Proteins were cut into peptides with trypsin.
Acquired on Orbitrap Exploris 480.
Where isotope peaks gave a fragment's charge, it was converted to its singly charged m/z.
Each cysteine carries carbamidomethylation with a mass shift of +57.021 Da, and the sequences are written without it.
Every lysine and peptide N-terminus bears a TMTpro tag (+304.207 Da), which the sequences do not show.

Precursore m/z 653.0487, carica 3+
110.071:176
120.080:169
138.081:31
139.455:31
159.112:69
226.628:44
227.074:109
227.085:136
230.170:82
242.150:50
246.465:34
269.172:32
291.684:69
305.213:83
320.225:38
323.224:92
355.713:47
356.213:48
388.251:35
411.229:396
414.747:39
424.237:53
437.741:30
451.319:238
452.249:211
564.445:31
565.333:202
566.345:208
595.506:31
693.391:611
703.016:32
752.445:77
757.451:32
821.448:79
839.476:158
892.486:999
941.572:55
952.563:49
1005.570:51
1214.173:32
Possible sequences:
1. M(ox)IQQALLSVSDK | near certain
Modified residues: oxidation on M1 | Chemical formula: C73[13C]14H151N17[15N]4O26S | Theoretical neutral mass: 1956.1211 Da | Intensity explained: 62% | Cleavages seen: 10 of 11 | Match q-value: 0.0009 | Stretches of unproven order: V9-S10
Assignments:
242.150	internal IQ
305.213	tag ion
451.319	y_1+
452.249	b_1+
565.333	b_2+
566.345	y_2+
693.391	b_3+
752.445	y_4+
757.451	b_4-CH4SO+
821.448	b_4+
839.476	y_5+
892.486	b_5+
941.572	b_6-CH4SO+
952.563	y_6+
1005.570	b_6+